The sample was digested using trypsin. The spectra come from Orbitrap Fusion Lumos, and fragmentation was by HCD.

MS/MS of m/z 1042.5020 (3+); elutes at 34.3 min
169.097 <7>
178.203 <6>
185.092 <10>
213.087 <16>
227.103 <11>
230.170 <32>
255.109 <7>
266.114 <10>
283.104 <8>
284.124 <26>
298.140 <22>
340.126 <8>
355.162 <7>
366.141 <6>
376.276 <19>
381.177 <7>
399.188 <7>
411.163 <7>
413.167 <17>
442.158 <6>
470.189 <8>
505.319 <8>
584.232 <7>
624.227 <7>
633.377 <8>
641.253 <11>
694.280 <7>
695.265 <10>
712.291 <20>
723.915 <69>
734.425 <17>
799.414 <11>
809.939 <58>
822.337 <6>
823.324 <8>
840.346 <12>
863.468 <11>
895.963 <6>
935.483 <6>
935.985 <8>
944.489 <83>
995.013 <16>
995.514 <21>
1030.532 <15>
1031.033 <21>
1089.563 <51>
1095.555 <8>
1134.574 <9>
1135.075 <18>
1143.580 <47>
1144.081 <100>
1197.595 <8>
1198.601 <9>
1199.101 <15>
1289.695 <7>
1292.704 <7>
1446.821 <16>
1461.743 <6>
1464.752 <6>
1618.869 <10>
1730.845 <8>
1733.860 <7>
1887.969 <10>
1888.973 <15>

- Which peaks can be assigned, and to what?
  376.28 is y1 +K(+229.16), 505.32 is y2 +E, 633.38 is y3 +Q, 734.43 is y4 +T, 863.47 is y5 +E, 1089.56 is y7 +PE, 1446.82 is y8 +K(+229.16), 723.92 is y8(2+), 1618.87 is y10 +GD, 809.94 is y10(2+), 895.96 is y12(2+) +GD, 1887.97 is y13 +P, 944.49 is y13(2+), 995.01 is y14(2+) +T, 1030.53 is y15(2+) +A, 1143.58 is y17(2+) +PE, 213.09 is b2 +DP, 284.12 is b3 +A, 413.17 is b4 +E, 470.19 is b5 +G, 584.23 is b6 +N, 641.25 is b7 +G, 712.29 is b8 +A, 840.35 is b9 +Q, 935.48 is y13-H2O(2+), 935.99 is y13-NH3(2+), 1134.57 is y17-H2O(2+), 1135.08 is y17-NH3(2+), 1198.60 is y18-H2O(2+), 1199.10 is y18-NH3(2+), 266.11 is b3-H2O, 624.23 is b7-NH3, 694.28 is b8-H2O, 695.27 is b8-NH3, 822.34 is b9-H2O, 823.32 is b9-NH3, 185.09 is a2, 169.10 is PA internal, 227.10 is PE internal, 298.14 is PAE internal, 355.16 is QPE internal, 399.19 is PEAT internal, 442.16 is PGDGD internal, 799.41 is PGDGDK(+229.16) internal, 230.17 is tag ion, 995.51 is y14(2+) 13C, 1031.03 is y15(2+) 13C, 1144.08 is y17(2+) 13C, 1888.97 is y13 13C

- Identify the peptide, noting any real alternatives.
  DPAEGNGAQPEATPGDGDK(+229.16)PEETQEK(+229.16) [firm]

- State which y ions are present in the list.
  y1, y2, y3, y4, y5, y7, y8, y10, y12, y13, y14, y15 and y17.

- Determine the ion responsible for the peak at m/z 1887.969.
  The signal at m/z 1887.969 is annotated y13: the last 13 residues (PGDGDKPEETQEK), charge 1+.

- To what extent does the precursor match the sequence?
  Theory gives m/z 1042.5019; the error is then +0.1 ppm.

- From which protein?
  Neutral alpha-glucosidase AB (Ganab, Q8BHN3), residues 192 to 217.